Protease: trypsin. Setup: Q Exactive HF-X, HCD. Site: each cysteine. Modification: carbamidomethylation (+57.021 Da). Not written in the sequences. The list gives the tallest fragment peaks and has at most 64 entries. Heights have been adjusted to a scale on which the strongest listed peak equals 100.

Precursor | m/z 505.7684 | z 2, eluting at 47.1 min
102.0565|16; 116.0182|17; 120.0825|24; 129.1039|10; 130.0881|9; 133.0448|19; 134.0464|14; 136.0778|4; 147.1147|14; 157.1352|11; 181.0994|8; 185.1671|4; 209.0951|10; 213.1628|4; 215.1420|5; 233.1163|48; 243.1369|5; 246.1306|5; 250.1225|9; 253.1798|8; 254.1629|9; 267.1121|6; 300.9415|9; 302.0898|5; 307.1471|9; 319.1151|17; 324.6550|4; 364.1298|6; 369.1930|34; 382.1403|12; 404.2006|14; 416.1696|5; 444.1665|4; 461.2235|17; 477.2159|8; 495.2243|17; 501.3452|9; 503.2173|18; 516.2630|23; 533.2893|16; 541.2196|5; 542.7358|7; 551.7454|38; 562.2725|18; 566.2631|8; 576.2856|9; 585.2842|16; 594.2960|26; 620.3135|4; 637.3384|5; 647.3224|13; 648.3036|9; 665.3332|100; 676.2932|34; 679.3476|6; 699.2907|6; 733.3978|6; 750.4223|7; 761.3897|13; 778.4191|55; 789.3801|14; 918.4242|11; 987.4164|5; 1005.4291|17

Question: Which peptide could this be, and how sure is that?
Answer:
1) EHDLVAIVD [0.99]

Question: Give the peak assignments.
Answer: 134.0464 = y1+ +D | 233.1163 = y2+ +V | 267.1121 = b2+ +EH | 382.1403 = b3+ +D | 495.2243 = b4+ +L | 594.2960 = b5+ +V | 665.3332 = b6+ +A | 778.4191 = b7+ +I | 364.1298 = b3-H2O+ | 477.2159 = b4-H2O+ | 576.2856 = b5-H2O+ | 647.3224 = b6-H2O+ | 102.0565 = a1+ | 637.3384 = a6+ | 750.4223 = a7+